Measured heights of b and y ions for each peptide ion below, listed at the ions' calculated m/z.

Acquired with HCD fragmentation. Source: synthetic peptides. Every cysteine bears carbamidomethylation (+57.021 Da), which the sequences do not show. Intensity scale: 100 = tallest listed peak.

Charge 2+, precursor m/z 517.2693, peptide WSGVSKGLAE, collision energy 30
148.060,52 (y1)|219.098,49 (y2)|274.119,38 (b2)|331.140,7 (b3)|389.203,3 (y4)|430.208,5 (b4)|443.743,3 (b9++)|604.330,60 (y6)
645.336,6 (b6)|702.357,3 (b7)|703.398,17 (y7)|760.420,100 (y8)|815.441,9 (b8)|847.452,95 (y9)|886.478,12 (b9)

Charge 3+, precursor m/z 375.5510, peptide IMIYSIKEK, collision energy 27
147.113,9 (y1)|245.132,28 (b2)|276.155,5 (y2)|302.687,2 (y5++)|384.219,14 (y6++)|404.250,16 (y3)|440.761,15 (y7++)|506.281,16 (y8++)
517.334,10 (y4)|604.366,56 (y5)|767.430,100 (y6)|880.514,13 (y7)

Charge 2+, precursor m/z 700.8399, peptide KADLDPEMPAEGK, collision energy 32
147.113,13 (y1)|200.139,8 (b2)|204.134,39 (y2)|315.166,35 (b3)|333.177,15 (y3)|404.214,8 (y4)|428.250,10 (b4)|429.705,3 (y8++)
501.267,88 (y5)|543.277,53 (b5)|632.307,23 (y6)|761.350,5 (y7)|769.373,12 (b7)|858.403,100 (y8)|900.413,29 (b8)|973.430,20 (y9)
1068.503,7 (b10)|1086.514,7 (y10)|1197.546,10 (b11)|1201.541,10 (y11)|1254.567,4 (b12)|1272.578,13 (y12)

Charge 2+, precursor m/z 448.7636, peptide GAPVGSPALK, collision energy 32
129.066,6 (b2)|147.113,10 (y1)|226.119,6 (b3)|260.197,7 (y2)|384.734,100 (y8++)|428.287,19 (y4)|515.319,4 (y5)|572.340,90 (y6)
671.409,42 (y7)|768.461,10 (y8)

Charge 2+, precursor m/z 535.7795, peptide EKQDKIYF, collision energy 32
166.086,100 (y1)|258.145,7 (b2)|329.150,75 (y2)|386.203,16 (b3)|453.240,12 (b7++)|471.258,17 (y7++)|501.230,10 (b4)|570.329,10 (y4)
629.325,16 (b5)|685.356,14 (y5)|742.409,26 (b6)|813.414,22 (y6)|905.473,14 (b7)

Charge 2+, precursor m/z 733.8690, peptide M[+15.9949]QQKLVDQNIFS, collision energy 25
253.118,22 (y2)|276.101,4 (b2)|366.202,2 (y3)|404.160,4 (b3)|480.245,2 (y4)|494.250,10 (b8++)|532.255,2 (b4)|551.271,100 (b9++)
607.814,62 (b10++)|608.304,25 (y5)|645.339,5 (b5)|681.348,8 (b11++)|723.331,2 (y6)|744.407,19 (b6)|859.434,7 (b7)|987.493,8 (b8)
1063.578,2 (y9)|1101.536,16 (b9)|1191.637,1 (y10)|1214.620,17 (b10)

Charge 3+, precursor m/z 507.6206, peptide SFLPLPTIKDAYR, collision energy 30
175.119,2 (y1)|235.108,45 (b2)|348.192,4 (b3)|409.219,5 (y3)|433.740,3 (y7++)|482.267,100 (y8++)|524.246,4 (y4)|538.809,11 (y9++)
587.335,49 (y10++)|643.877,22 (y11++)|652.341,6 (y5)|765.425,4 (y6)|866.473,3 (y7)|963.526,25 (y8)|1076.610,2 (y9)

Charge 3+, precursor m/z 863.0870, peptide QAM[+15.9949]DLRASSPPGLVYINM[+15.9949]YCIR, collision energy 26
175.119,25 (y1)|448.234,19 (y3)|574.765,31 (y8++)|611.297,19 (y4)|614.293,25 (b12++)|670.835,44 (b13++)|720.369,19 (b14++)|757.878,19 (y12++)
801.901,12 (b15++)|806.405,38 (y13++)|872.375,88 (y6)|976.452,44 (b9)|985.459,44 (y7)|1148.523,100 (y8)|1150.529,19 (b20++)|1227.579,19 (b12)
1247.591,38 (y9)|1439.731,19 (b14)